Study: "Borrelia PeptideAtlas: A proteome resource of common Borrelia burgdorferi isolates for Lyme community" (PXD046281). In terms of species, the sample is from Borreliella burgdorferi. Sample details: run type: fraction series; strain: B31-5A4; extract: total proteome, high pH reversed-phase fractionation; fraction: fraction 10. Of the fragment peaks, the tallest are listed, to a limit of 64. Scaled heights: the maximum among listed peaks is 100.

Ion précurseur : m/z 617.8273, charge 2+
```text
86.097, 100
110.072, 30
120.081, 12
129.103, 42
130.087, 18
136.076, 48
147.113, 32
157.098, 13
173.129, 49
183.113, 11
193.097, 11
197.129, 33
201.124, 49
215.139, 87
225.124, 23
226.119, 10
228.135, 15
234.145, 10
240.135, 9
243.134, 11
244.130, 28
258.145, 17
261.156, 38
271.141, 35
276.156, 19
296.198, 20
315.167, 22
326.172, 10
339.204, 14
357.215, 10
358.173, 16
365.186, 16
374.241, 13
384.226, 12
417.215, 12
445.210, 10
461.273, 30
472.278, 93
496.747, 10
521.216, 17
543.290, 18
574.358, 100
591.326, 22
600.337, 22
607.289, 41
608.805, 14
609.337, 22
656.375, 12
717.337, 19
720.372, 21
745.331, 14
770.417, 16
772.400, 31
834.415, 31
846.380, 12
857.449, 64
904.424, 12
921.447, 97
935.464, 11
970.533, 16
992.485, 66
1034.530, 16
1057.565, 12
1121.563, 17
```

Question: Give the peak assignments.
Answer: y1 147.113, y3 365.186, y5 607.289, y6 720.372, y7 834.415, y8 921.447, y9 1034.530, y10 1121.563, b2 201.124, y1-H2O 129.103, y1-NH3 130.087, y5-CH4SO 543.290, y6-CH4SO 656.375, y7-CH4SO 770.417, y8-CH4SO 857.449, y8-NH3 904.424, y9-CH4SO 970.533, y10-CH4SO 1057.565, b2-H2O 183.113, b3-H2O 296.198, a2 173.129, int(ISN) 315.167, L/I immonium 86.097

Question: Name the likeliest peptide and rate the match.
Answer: LSISNLNQM[Oxidation]AK (confidence 0.99)

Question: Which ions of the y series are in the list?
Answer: y1, y3, y5, y6, y7, y8, y9 and y10.

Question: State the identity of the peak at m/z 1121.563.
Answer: Identity of m/z 1121.563: y10 - the last 10 residues (SISNLNQMAK), charge 1+.

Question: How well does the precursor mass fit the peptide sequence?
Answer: The m/z calculates to 617.8266, so the error is +1.1 ppm.